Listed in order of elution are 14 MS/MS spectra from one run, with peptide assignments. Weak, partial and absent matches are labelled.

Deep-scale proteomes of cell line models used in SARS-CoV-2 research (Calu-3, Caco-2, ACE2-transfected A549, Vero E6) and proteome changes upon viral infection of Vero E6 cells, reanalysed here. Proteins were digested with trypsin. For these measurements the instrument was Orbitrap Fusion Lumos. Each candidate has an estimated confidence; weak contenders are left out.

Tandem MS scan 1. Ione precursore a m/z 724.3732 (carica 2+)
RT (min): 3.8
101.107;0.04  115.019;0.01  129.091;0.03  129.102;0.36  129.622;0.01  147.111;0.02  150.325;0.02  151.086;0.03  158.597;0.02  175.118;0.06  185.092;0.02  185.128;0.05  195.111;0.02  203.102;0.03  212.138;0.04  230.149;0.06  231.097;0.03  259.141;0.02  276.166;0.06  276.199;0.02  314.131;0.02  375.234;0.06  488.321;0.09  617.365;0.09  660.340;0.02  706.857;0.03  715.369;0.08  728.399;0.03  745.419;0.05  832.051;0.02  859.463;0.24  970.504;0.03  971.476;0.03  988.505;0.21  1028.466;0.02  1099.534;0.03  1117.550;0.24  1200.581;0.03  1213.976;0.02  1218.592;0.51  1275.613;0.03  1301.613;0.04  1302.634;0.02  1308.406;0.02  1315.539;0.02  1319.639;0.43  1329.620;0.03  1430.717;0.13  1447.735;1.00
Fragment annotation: precursor = 1447.735 | y10 = 1218.592 | y11 = 1319.639 | y9 = 1117.550 | y7 = 859.463 | y8 = 988.505 | y4 = 488.321 | y5 = 617.365 | precursor-H2O 2+ = 715.369 | y1 = 175.118 | y2 = 276.166 | b2 = 230.149 | y3 = 375.234 | y6 = 745.419 | b2-H2O = 212.138 | a1 = 101.107 | y8-NH3 = 971.476 | y8-H2O = 970.504 | y10-H2O = 1200.581 | TE internal = 231.097 | TT internal = 203.102 | y6-NH3 = 728.399 | y9-H2O = 1099.534 | TT-H2O internal = 185.092 | y2-NH3 = 259.141
Rank 1: KTTEENQELVTR 99%
Calculated monoisotopic mass: 1446.7314 Da | Precursor mass error: +0.3 ppm | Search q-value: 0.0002 | Stretches of unproven order: none

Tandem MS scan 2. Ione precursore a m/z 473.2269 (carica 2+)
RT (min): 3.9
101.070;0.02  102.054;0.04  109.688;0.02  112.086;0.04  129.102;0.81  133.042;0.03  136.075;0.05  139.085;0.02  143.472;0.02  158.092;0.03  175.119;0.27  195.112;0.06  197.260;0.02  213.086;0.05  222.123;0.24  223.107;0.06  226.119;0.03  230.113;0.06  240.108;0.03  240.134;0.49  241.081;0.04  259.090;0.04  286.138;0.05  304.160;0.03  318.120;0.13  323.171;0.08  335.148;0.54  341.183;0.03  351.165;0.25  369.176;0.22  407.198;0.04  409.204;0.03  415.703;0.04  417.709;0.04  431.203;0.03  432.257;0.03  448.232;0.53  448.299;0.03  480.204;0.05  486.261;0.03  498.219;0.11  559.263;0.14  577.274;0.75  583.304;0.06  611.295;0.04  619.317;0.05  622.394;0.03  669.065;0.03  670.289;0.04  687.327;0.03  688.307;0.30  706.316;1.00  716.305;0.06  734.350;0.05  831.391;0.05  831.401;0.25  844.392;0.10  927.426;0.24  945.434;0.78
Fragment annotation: y5 = 706.316 | y4 = 577.274 | y2 = 335.148 | y3 = 448.232 | b2 = 240.134 | y5-H2O = 688.307 | y1 = 175.119 | b3-H2O = 351.165 | b2-H2O = 222.123 | b3 = 369.176 | y4-H2O = 559.263 | y2-NH3 = 318.120 | b4 = 498.219 | b2-NH3 = 223.107 | a5 = 583.304 | b4-H2O = 480.204 | EE internal = 259.090 | y6 2+ = 417.709 | E immonium = 102.054 | b5 = 611.295 | EE-H2O internal = 241.081 | R-NH3 immonium = 112.086 | a3 = 341.183 | y1-NH3 = 158.092 | y3-NH3 = 431.203 | C(cam) immonium = 133.042 | Q immonium = 101.070
Rank 1: [Gln->pyro-Glu]-QKEEIC[Carbamidomethyl]R 99%
Calculated monoisotopic mass: 944.4386 Da | Precursor mass error: +0.7 ppm | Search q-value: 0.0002 | Stretches of unproven order: none

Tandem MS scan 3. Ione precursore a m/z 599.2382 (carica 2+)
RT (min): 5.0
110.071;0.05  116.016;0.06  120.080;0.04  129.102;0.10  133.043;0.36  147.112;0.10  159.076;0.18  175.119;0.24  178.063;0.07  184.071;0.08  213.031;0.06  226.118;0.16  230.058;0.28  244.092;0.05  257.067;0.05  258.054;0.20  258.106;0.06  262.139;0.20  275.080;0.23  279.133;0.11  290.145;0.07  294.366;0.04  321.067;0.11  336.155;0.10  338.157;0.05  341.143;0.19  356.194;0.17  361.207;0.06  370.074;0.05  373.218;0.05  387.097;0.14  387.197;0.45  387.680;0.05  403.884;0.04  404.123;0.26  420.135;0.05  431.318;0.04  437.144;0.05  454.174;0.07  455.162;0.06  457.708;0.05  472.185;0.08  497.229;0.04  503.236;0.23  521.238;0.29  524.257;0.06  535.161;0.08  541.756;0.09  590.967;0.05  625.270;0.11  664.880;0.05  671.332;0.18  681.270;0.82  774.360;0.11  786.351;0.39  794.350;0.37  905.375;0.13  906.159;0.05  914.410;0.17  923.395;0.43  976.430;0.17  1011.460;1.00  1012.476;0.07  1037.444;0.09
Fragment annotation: y5 = 681.270 | y7 = 923.395 | y6 = 794.350 | a1 = 133.043 | y4 = 521.238 | b3 = 404.123 | b2 = 275.080 | b2-NH3 = 258.054 | y2 = 262.139 | y5 2+ = 341.143 | b3-NH3 = 387.097 | y7-H2O = 905.375 | C[Carbamidomethyl]C[Carbamidomethyl] internal = 321.067 | y1 = 147.112 | y1-H2O = 129.102 | y8 = 1037.444 | C[Carbamidomethyl]C[Carbamidomethyl]VD internal = 535.161 | y3 = 361.207 | C[Carbamidomethyl]C[Carbamidomethyl]V internal = 420.135 | NE internal = 244.092 | b2-H2O = 257.067
Rank 1: C[Carbamidomethyl]NEIC[Carbamidomethyl]C[Carbamidomethyl]VDK 99%
Calculated monoisotopic mass: 1196.4624 Da | Precursor mass error: -0.5 ppm | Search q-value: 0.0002 | Stretches of unproven order: none

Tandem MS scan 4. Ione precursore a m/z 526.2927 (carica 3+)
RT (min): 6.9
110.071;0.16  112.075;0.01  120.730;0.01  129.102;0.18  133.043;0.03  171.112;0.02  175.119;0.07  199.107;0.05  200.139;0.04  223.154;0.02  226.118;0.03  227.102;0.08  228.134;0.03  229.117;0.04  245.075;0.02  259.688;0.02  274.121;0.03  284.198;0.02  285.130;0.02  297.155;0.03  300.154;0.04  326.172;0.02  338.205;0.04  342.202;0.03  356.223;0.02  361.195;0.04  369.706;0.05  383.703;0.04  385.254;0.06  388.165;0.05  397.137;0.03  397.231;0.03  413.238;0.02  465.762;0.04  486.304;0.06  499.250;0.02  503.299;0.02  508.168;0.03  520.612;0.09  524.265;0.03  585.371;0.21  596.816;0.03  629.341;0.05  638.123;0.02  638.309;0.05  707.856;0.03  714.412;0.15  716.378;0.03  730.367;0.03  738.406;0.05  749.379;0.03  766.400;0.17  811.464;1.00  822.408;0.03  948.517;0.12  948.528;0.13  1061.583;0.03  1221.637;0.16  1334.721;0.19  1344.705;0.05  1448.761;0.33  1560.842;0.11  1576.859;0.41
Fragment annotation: y7 = 811.464 | precursor = 1576.859 | y12 = 1448.761 | y5 = 585.371 | y11 = 1334.721 | b6 = 766.400 | H immonium = 110.071 | y10 = 1221.637 | y6 = 714.412 | y8 = 948.528 | precursor-NH3 3+ = 520.612 | PE internal = 227.102 | y1 = 175.119 | y3 = 385.254 | y4 = 486.304 | TP internal = 199.107 | b5 = 629.341 | a6 = 738.406 | NLC[Carbamidomethyl] internal = 388.165 | y8-H2O 2+ = 465.762 | EV internal = 229.117 | NL-CO internal = 200.139 | b6 2+ = 383.703 | LC[Carbamidomethyl] internal = 274.121 | LC[Carbamidomethyl]IH internal = 524.265 | C(cam) immonium = 133.043 | b6-NH3 = 749.379 | y7-H2O 2+ = 397.231 | NL internal = 228.134 | y12-NH3 2+ = 716.378 | b2-NH3 = 226.118 | b10 2+ = 596.816 | PEV internal = 326.172 | TP-CO internal = 171.112
Rank 1: KNLC[Carbamidomethyl]IHPEVTPLR 99%
Calculated monoisotopic mass: 1575.8555 Da | Precursor mass error: +0.5 ppm | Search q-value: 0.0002 | Stretches of unproven order: C4-I5, P11-L12

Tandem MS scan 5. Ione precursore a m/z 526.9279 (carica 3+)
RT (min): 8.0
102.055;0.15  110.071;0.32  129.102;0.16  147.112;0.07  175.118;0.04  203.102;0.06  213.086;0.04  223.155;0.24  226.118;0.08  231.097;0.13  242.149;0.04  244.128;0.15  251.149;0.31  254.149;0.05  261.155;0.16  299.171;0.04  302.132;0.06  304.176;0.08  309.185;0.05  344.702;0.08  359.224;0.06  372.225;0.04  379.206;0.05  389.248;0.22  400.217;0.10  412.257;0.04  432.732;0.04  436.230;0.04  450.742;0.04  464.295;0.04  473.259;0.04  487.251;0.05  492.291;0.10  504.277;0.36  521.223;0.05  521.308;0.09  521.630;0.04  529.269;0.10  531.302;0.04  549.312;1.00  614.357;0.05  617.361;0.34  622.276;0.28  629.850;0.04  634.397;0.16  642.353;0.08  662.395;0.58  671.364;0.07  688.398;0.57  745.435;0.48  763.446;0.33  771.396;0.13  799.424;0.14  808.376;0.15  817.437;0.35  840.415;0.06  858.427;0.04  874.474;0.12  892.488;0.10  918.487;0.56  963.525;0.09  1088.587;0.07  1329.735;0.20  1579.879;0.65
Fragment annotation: y4 = 622.276 | E immonium = 102.055 | y6 = 808.376 | b7 = 771.396 | b5 = 529.269 | b6 = 642.353 | b8-H2O = 840.415 | y3 = 521.223 | a6 = 614.357 | b8 = 858.427 | y1 = 175.118
Rank 1: TRPSSLESVTC[Carbamidomethyl]WR 90%
Calculated monoisotopic mass: 1577.7620 Da | Precursor mass error: -0.1 ppm | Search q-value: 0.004 | Stretches of unproven order: T1-S5, C11-W12

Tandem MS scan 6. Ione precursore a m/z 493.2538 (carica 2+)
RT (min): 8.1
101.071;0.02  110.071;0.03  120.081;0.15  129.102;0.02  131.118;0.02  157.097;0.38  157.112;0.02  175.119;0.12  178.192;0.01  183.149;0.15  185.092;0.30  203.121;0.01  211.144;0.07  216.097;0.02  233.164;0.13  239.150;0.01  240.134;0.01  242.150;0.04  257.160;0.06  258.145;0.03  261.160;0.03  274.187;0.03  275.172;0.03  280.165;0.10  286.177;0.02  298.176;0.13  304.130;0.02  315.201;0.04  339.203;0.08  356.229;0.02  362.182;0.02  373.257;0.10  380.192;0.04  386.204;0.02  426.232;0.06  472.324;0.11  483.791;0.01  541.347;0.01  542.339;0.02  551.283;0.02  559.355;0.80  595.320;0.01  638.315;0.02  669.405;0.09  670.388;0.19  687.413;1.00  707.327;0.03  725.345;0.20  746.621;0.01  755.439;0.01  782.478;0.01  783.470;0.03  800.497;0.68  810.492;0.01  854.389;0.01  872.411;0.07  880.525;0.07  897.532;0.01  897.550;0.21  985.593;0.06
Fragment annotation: y6 = 725.345 | F immonium = 120.081 | a2 = 233.164 | y7 = 872.411 | y2-H2O = 257.160 | y2 = 275.172 | y2-NH3 = 258.145 | b2 = 261.160 | y6-H2O = 707.327 | y3-H2O = 386.204 | y1-H2O = 129.102 | y5 = 638.315 | Q immonium = 101.071 | y4 = 551.283
Rank 1: LFSSFEQK 90%
Calculated monoisotopic mass: 984.4916 Da | Precursor mass error: +1.4 ppm | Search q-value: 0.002 | Stretches of unproven order: F5-E6, Q7-K8

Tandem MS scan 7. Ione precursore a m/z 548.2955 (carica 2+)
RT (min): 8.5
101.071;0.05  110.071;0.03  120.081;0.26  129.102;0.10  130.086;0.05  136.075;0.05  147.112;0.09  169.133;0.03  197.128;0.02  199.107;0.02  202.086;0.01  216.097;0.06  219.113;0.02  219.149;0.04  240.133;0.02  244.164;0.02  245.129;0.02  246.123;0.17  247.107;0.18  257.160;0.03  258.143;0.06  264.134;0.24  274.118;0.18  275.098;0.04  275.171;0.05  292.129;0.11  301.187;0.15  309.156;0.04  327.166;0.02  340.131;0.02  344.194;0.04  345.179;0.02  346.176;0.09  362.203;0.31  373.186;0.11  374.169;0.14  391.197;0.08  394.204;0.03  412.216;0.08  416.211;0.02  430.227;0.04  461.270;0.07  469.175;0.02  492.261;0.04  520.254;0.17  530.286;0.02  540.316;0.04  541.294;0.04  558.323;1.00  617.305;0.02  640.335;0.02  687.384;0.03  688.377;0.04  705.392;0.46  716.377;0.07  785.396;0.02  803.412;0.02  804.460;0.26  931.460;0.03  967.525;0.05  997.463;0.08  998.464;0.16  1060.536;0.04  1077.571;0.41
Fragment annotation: y5 = 558.323 | y6 = 705.392 | y3 = 362.203 | y7 = 804.460 | F immonium = 120.081 | a2 = 264.134 | b2-H2O = 274.118 | b4-H2O = 520.254 | b3-NH3 = 374.169 | b3-H2O = 373.186 | b2 = 292.129 | y1-H2O = 129.102 | y1 = 147.112 | b3 = 391.197 | PVSQ internal = 412.216 | b6-H2O = 716.377 | y4 = 461.270 | SQ internal = 216.097 | y2-NH3 = 258.143 | Y immonium = 136.075 | y2 = 275.171 | a1 = 101.071 | y1-NH3 = 130.086 | y8 = 967.525 | y3-H2O = 344.194 | y5-NH3 = 541.294 | y5-H2O = 540.316 | PV-CO internal = 169.133 | y2-H2O = 257.160 | b8-H2O = 931.460 | y6-H2O = 687.384 | PV internal = 197.128 | b5-H2O = 617.305 | b7-H2O = 803.412 | FP internal = 245.129 | y3-NH3 = 345.179
Rank 1: QYVFPVSQK 99%
Calculated monoisotopic mass: 1094.5760 Da | Precursor mass error: +0.4 ppm | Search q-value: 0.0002 | Stretches of unproven order: none

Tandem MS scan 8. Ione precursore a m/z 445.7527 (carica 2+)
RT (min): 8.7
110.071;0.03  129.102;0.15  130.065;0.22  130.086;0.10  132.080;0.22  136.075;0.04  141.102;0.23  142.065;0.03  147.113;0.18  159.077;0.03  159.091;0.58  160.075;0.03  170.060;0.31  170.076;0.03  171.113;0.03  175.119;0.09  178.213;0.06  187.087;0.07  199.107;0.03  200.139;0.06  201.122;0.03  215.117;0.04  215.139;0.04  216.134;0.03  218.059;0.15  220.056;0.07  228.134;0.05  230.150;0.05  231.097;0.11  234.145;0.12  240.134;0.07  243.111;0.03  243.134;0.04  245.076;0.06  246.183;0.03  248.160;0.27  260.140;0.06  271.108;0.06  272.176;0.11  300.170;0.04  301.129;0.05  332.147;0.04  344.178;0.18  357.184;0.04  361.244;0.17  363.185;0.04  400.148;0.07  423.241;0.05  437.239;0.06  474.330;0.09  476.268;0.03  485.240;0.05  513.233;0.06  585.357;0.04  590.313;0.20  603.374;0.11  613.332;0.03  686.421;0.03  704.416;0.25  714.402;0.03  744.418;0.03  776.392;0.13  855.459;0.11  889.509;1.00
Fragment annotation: W immonium = 159.091 | y2 = 248.160 | y6 = 704.416 | y1 = 147.113 | y3 = 361.244 | y1-H2O = 129.102 | y5 = 603.374 | y1-NH3 = 130.086 | y4 = 474.330 | a2 = 260.140 | precursor-NH3 2+ = 437.239 | y2-H2O = 230.150 | y5-H2O = 585.357
Rank 1: WTEILTK 99%
Calculated monoisotopic mass: 889.4909 Da | Precursor mass error: -0.1 ppm | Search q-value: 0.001 | Stretches of unproven order: none

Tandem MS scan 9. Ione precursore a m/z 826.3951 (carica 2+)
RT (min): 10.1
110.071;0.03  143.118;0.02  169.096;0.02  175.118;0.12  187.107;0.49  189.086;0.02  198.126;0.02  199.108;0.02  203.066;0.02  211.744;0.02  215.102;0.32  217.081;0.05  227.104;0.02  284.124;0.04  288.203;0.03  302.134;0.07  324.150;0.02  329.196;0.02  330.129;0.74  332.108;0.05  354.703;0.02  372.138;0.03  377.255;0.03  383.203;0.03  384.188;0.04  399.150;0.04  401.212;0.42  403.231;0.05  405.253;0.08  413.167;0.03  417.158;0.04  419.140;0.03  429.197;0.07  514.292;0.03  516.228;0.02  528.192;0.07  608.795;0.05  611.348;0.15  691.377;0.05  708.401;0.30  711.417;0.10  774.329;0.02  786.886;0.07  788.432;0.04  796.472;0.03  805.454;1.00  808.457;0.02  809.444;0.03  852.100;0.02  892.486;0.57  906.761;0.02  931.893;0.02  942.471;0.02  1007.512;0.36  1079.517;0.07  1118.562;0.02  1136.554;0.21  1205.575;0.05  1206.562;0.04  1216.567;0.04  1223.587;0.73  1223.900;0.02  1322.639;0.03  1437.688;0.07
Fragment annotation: y7 = 805.454 | b3 = 330.129 | y11 = 1223.587 | y8 = 892.486 | a2 = 187.107 | y3 = 401.212 | y9 = 1007.512 | b2 = 215.102 | y6 = 708.401 | y10 = 1136.554 | y5 = 611.348 | y1 = 175.118 | a3 = 302.134 | b4 = 429.197 | y13 = 1437.688 | y11-H2O = 1205.575 | SE internal = 217.081 | SED internal = 332.108 | y7 2+ = 403.231 | y6-NH3 = 691.377 | y7-NH3 = 788.432 | y3-NH3 = 384.188 | y11-NH3 = 1206.562 | SEDS internal = 419.140 | y4 = 514.292 | y3-H2O = 383.203 | b5 = 516.228 | SE-CO internal = 189.086 | PE-CO internal = 199.108 | DS internal = 203.066 | PE internal = 227.104
Rank 1: DVDVSEDSPPPLPER 99%
Calculated monoisotopic mass: 1650.7737 Da | Precursor mass error: +1.2 ppm | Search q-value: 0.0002 | Stretches of unproven order: D1-V2, P13-E14

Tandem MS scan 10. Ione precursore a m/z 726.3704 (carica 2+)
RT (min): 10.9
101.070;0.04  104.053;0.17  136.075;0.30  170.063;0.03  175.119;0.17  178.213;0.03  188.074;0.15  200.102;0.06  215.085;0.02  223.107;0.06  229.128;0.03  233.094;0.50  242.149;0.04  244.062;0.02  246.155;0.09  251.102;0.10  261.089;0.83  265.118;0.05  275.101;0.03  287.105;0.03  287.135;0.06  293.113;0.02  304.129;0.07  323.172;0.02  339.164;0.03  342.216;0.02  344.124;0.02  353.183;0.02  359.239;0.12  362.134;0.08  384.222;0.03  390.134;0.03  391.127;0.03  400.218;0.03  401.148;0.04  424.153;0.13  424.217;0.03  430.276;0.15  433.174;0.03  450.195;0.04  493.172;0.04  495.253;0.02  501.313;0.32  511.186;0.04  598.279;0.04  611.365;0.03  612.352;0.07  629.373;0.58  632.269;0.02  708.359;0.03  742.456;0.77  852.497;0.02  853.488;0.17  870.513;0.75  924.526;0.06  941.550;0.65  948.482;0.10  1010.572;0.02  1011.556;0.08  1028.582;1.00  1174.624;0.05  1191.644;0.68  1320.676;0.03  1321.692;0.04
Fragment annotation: y10 = 1028.582 | b2 = 261.089 | y7 = 742.456 | y8 = 870.513 | y11 = 1191.644 | y9 = 941.550 | y6 = 629.373 | a2 = 233.094 | y5 = 501.313 | Y immonium = 136.075 | y8-NH3 = 853.488 | M immonium = 104.053 | y1 = 175.119 | y4 = 430.276 | b3 = 424.153 | y3 = 359.239 | YS internal = 251.102 | y2 = 246.155 | y10-NH3 = 1011.556 | AQ internal = 200.102 | YS-CO internal = 223.107 | SAQ internal = 287.135 | y9-NH3 = 924.526 | y11-NH3 = 1174.624 | EY-CO internal = 265.118 | b4 = 511.186 | b4-H2O = 493.172 | Q immonium = 101.070 | QL internal = 242.149 | YSAQ internal = 450.195 | EY-H2O internal = 275.101 | y12 = 1320.676 | y2-NH3 = 229.128 | SAQL internal = 400.218 | LQAA internal = 384.222 | y10-H2O = 1010.572 | EY internal = 293.113 | y3-NH3 = 342.216
Rank 1: MEYSAQLQAALAR 99%
Calculated monoisotopic mass: 1450.7238 Da | Precursor mass error: +1.7 ppm | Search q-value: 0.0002 | Stretches of unproven order: none

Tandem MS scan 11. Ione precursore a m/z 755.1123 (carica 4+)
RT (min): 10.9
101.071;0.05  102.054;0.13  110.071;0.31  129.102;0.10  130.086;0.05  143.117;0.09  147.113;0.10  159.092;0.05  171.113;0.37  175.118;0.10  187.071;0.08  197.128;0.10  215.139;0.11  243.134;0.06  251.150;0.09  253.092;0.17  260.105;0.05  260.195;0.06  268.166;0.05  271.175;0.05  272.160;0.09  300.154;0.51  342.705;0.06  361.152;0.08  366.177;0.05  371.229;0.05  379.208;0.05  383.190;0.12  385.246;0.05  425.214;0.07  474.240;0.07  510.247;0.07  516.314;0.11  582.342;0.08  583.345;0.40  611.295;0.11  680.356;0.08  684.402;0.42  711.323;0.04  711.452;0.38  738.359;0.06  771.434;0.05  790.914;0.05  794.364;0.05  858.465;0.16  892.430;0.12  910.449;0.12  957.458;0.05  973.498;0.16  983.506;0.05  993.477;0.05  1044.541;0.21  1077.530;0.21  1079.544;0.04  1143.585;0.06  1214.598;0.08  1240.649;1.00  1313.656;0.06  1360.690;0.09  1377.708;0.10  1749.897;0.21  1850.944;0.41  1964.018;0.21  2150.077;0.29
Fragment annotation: H immonium = 110.071 | y10 = 1077.530 | b2 = 253.092 | E immonium = 102.054 | y1 = 175.118 | y11 = 1214.598 | y3 = 425.214 | y7 = 738.359 | y12 = 1313.656 | W immonium = 159.092 | y18 2+ = 957.458 | b3 = 366.177 | y15 2+ = 790.914 | b15-H2O 2+ = 794.364
Rank 1: DHLTAATHWASMDPAVVHPELNGAAYSR 90%
Calculated monoisotopic mass: 3016.4250 Da | Precursor mass error: -1.6 ppm | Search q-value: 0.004 | Stretches of unproven order: D1-H2, T4-A10, S11-D13, P14-V16, P19-L21, N22-A25, Y26-S27
Likely interfering peptide: LGELTMQLHPVADSSPAGAQIK (3+, m/z 755.06): y1 = 147.113 | b2 = 171.113 | y2 = 260.195 | b3 = 300.154 | y5 = 516.314 | y7 = 684.402 | y8 = 771.434 | y9 = 858.465 | y10 = 973.498 | y13 = 1240.649 | y14 = 1377.708 | y17 = 1749.897 | y18 = 1850.944 | y19 = 1964.018 | y21 = 2150.077

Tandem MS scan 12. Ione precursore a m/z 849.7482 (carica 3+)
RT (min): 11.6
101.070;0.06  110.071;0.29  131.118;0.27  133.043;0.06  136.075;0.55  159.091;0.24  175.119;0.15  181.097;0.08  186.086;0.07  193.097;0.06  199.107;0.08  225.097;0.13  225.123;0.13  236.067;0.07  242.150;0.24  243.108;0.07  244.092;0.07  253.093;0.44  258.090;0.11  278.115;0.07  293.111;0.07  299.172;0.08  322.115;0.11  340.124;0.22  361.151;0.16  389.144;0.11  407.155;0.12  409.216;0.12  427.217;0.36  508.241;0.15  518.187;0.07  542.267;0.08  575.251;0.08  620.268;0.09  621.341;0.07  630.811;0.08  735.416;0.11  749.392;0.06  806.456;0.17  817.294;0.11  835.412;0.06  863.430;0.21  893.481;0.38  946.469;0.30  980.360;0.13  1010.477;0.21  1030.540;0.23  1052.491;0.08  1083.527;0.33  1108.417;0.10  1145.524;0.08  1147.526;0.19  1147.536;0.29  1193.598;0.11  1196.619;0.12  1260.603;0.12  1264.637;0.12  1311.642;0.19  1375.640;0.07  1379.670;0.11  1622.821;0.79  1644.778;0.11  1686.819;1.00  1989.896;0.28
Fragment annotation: y14 = 1686.819 | y14-CH4SO = 1622.821 | Y immonium = 136.075 | PTID internal = 427.217 | y9-CH4SO = 1083.527 | y8-CH4SO = 946.469 | H immonium = 110.071 | y9 = 1147.536 | b2 = 242.150 | y7 = 863.430 | y8 = 1010.477 | y11-CH4SO = 1311.642 | y1 = 175.119 | b2-NH3 = 225.123 | y10 = 1260.603 | YEN internal = 407.155 | y10-CH4SO = 1196.619 | YEN-H2O internal = 389.144 | y10 2+ = 630.811 | b3 = 299.172 | GGY internal = 278.115 | QGG internal = 243.108 | y5 = 621.341 | y11 = 1375.640 | y14-NH3 2+ = 835.412 | Q immonium = 101.070 | y6 = 749.392
Rank 1: IQGGYENVPTIDIHM[Oxidation]NQIGFER 99%
Calculated monoisotopic mass: 2546.2224 Da | Precursor mass error: +0.2 ppm | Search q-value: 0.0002 | Stretches of unproven order: I1-Q2, G4-V8, P9-I11, I18-E21

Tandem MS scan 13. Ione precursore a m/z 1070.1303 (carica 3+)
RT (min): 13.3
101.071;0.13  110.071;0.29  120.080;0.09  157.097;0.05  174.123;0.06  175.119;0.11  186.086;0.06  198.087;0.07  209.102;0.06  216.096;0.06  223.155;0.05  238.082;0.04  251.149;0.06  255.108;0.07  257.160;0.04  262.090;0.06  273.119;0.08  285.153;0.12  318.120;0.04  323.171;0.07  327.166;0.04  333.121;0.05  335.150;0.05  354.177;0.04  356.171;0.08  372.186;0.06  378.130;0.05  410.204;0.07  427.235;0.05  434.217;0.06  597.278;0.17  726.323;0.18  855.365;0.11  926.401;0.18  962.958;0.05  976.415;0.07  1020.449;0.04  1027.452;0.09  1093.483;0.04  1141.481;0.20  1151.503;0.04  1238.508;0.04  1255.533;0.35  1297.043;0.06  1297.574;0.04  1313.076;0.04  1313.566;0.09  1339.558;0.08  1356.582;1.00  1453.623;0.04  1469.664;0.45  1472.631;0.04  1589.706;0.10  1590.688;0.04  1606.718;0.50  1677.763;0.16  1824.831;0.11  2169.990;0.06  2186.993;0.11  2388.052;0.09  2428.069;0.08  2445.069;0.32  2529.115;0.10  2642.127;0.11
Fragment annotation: y11 = 1356.582 | y13 = 1606.718 | y12 = 1469.664 | y10 = 1255.533 | y21 = 2445.069 | H immonium = 110.071 | y9 = 1141.481 | y5 = 726.323 | y7 = 926.401 | y4 = 597.278 | y14 = 1677.763 | Q immonium = 101.071 | b3 = 285.153 | y1 = 175.119 | y6 = 855.365 | y15 = 1824.831 | y13-NH3 = 1589.706 | y8 = 1027.452 | F immonium = 120.080 | y20 = 2388.052 | FAH internal = 356.171 | GQS internal = 273.119 | y11-NH3 = 1339.558 | QS-H2O internal = 198.087 | GQS-H2O internal = 255.108 | HI internal = 251.149 | y3 = 434.217 | y3-NH3 2+ = 209.102 | QS internal = 216.096 | b4 = 372.186 | GQ internal = 186.086 | y2 = 335.150 | HI-CO internal = 223.155 | DFD internal = 378.130 | b2 = 157.097 | b4-H2O = 354.177 | y2-NH3 = 318.120 | y10-NH3 = 1238.508 | a3 = 257.160 | y25-H2O 2+ = 1453.623
Rank 1: VGQSM[Oxidation]NMGSDFDVFAHITNNTAEEYVC[Carbamidomethyl]R 50%; or VGQSMNM[Oxidation]GSDFDVFAHITNNTAEEYVC[Carbamidomethyl]R 45%

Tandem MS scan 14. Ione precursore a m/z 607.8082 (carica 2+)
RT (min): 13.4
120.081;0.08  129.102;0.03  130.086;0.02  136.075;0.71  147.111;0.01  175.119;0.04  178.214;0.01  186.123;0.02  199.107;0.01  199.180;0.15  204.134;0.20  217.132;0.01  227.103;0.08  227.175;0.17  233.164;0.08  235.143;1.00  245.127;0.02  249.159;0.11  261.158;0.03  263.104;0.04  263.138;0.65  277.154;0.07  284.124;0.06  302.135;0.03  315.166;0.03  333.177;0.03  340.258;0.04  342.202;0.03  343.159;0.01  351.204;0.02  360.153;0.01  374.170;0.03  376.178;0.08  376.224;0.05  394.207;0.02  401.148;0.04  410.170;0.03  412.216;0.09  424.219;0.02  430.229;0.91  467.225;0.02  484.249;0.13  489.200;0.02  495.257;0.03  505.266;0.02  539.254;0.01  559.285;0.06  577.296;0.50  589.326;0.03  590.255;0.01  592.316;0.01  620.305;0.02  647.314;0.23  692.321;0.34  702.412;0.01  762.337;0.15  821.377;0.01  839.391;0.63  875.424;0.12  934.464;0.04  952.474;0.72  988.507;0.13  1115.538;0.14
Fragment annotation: a2 = 235.143 | y4 = 430.229 | y8 = 952.474 | Y immonium = 136.075 | b2 = 263.138 | y7 = 839.391 | y5 = 577.296 | y6 = 692.321 | y2 = 204.134 | y9 = 1115.538 | YL-CO internal = 249.159 | y4-H2O = 412.216 | F immonium = 120.081 | LF-CO internal = 233.164 | PE internal = 227.103 | YL internal = 277.154 | PEG internal = 284.124 | y5-H2O = 559.285 | b3 = 376.224 | FD internal = 263.104 | y8-H2O = 934.464 | y3-H2O = 315.166 | FPE internal = 374.170 | y1-H2O = 129.102 | LF internal = 261.158 | y3 = 333.177 | FDF internal = 410.170 | y2-H2O = 186.123 | YLF internal = 424.219 | b2-H2O = 245.127 | b5-H2O = 620.305 | DFPE internal = 489.200 | y1-NH3 = 130.086 | DFP internal = 360.153 | y7-H2O = 821.377 | y1 = 147.111 | PE-CO internal = 199.107
Rank 1: VYLFDFPEGK 99%
Calculated monoisotopic mass: 1213.6019 Da | Precursor mass error: -0.1 ppm | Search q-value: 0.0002 | Stretches of unproven order: none
Likely interfering peptide: LLLLDYPPDR (2+, m/z 607.84): y1 = 175.119 | b2 = 227.175 | b3 = 340.258 | y4 = 484.249 | y5 = 647.314 | y6 = 762.337 | y7 = 875.424 | y8 = 988.507